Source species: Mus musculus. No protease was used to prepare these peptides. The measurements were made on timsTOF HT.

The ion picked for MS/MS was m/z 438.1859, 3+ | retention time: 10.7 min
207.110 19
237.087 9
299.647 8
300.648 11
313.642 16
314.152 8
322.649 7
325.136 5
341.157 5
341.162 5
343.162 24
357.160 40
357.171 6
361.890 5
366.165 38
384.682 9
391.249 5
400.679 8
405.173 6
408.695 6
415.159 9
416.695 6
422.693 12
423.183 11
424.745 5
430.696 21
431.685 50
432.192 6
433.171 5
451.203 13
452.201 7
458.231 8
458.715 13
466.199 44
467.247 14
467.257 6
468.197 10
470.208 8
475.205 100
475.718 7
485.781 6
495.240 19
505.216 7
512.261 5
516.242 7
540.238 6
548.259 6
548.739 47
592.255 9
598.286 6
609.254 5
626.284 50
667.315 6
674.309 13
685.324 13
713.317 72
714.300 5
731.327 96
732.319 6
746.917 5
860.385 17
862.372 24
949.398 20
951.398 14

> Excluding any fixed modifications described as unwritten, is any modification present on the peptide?
The answer is no.

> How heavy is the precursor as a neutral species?
1311.536 Da, the result of (m/z minus 1.00728) times 3.

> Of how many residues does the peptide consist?
Its length is 12 residues.

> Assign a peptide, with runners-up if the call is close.
ESFSMGSRGHMS
Estimated confidence: very strong

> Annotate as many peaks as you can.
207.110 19 ?
237.087 9 y2
299.647 8 ?
300.648 11 ?
313.642 16 ?
314.152 8 ?
322.649 7 ?
325.136 5 ?
341.157 5 ?
341.162 5 ?
343.162 24 ?
357.160 40 y7-H2O²⁺
357.171 6 ?
361.890 5 ?
366.165 38 y7²⁺
384.682 9 ?
391.249 5 ?
400.679 8 ?
405.173 6 ?
408.695 6 ?
415.159 9 ?
416.695 6 ?
422.693 12 ?
423.183 11 ?
424.745 5 ?
430.696 21 ?
431.685 50 y8²⁺
432.192 6 ?
433.171 5 b4-H2O
451.203 13 ?
452.201 7 ?
458.231 8 ?
458.715 13 ?
466.199 44 y9-H2O²⁺
467.247 14 ?
467.257 6 ?
468.197 10 ?
470.208 8 b9²⁺
475.205 100 y9²⁺
475.718 7 ?
485.781 6 ?
495.240 19 ?
505.216 7 ?
512.261 5 ?
516.242 7 ?
540.238 6 ?
548.259 6 ?
548.739 47 y10²⁺
592.255 9 y11²⁺
598.286 6 ?
609.254 5 ?
626.284 50 ?
667.315 6 ?
674.309 13 y6
685.324 13 ?
713.317 72 y7-H2O
714.300 5 y7-NH3
731.327 96 y7
732.319 6 ?
746.917 5 ?
860.385 17 ?
862.372 24 y8
949.398 20 y9
951.398 14 ?

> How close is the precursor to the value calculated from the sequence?
theoretical_mz=438.1851; error=+1.7 ppm.

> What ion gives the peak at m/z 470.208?
The ion at m/z 470.208 is b9²⁺, corresponding to the first 9 residues (ESFSMGSRG), charge 2+.